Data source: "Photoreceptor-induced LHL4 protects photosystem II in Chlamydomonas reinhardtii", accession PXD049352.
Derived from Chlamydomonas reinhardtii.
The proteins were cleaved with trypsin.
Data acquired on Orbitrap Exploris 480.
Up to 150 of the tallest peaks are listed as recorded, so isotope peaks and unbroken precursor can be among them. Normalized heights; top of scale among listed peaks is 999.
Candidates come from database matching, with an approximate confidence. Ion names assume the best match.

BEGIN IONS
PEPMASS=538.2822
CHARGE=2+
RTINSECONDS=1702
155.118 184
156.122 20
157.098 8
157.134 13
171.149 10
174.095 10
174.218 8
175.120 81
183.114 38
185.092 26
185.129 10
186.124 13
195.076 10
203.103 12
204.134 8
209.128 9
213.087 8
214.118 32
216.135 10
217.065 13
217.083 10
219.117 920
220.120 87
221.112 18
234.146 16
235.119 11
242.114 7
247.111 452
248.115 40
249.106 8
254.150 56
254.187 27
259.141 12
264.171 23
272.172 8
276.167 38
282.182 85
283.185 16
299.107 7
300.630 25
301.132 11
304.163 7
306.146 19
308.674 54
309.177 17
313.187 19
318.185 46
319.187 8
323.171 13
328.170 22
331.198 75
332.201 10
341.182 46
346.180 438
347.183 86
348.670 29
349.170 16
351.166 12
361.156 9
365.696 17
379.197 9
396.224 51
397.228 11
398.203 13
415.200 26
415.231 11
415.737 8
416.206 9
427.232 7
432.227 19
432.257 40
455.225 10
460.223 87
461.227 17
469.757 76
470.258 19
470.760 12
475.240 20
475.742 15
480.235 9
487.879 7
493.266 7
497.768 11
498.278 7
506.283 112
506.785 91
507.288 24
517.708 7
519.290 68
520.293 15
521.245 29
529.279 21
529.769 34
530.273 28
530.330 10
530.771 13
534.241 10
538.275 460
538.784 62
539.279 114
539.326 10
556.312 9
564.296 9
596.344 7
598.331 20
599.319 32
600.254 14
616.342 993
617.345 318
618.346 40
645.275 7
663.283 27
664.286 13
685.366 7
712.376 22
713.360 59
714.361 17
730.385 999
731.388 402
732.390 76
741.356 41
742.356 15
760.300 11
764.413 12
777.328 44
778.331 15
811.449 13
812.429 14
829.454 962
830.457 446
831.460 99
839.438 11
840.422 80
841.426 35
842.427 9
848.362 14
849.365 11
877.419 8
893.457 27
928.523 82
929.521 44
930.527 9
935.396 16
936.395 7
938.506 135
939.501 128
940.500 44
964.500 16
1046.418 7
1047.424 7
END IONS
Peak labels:
175.120,y1 +R
276.167,y2 +T
432.257,y4 +GV
519.290,y5 +S
616.342,y6 +P
308.674,y6(2+)
730.385,y7 +N
365.696,y7(2+)
829.454,y8 +V
415.231,y8(2+)
928.523,y9 +V
247.111,b2 +M[Oxidation]V
346.180,b3 +V
460.223,b4 +N
259.141,y2-NH3
598.331,y6-H2O
599.319,y6-NH3
712.376,y7-H2O
713.360,y7-NH3
811.449,y8-H2O
812.429,y8-NH3
183.114,b2-CH4SO
282.182,b3-CH4SO
328.170,b3-H2O
396.224,b4-CH4SO
219.117,a2
318.185,a3
432.227,a4
506.283,parent-CH4SO(2+)
529.279,parent-H2O(2+)
529.769,parent-NH3(2+)
157.098,int(GV)
185.092,int(PS)
186.124,int(VN-CO)
214.118,int(VN)
242.114,int(PSG)
313.187,int(VVN)
341.182,int(PSGV)
398.203,int(VNPS)
220.120,a2 iso1
248.115,b2 iso1
283.185,b3-CH4SO iso1
309.177,y6(2+) iso1
319.187,a3 iso1
347.183,b3 iso1
397.228,b4-CH4SO iso1
461.227,b4 iso1
506.785,parent-CH4SO(2+) iso1
507.288,parent-CH4SO(2+) iso2
520.293,y5 iso1
530.273,parent-NH3(2+) iso1
530.771,parent-NH3(2+) iso2
617.345,y6 iso1
618.346,y6 iso2
714.361,y7-NH3 iso1
731.388,y7 iso1
732.390,y7 iso2
830.457,y8 iso1
831.460,y8 iso2
929.521,y9 iso1
930.527,y9 iso2
Best hit: M[Oxidation]VVNPSGVTR 99%
Molecular formula: C44H78N14O15S; Monoisotopic mass: 1074.5492 Da; Share of listed intensity explained: 76%; Backbone bonds with an ion: 8 of 9; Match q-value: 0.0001; Protein: Ferroxidase-like protein (FOX1, Q8LL91); Organism: Chlamydomonas reinhardtii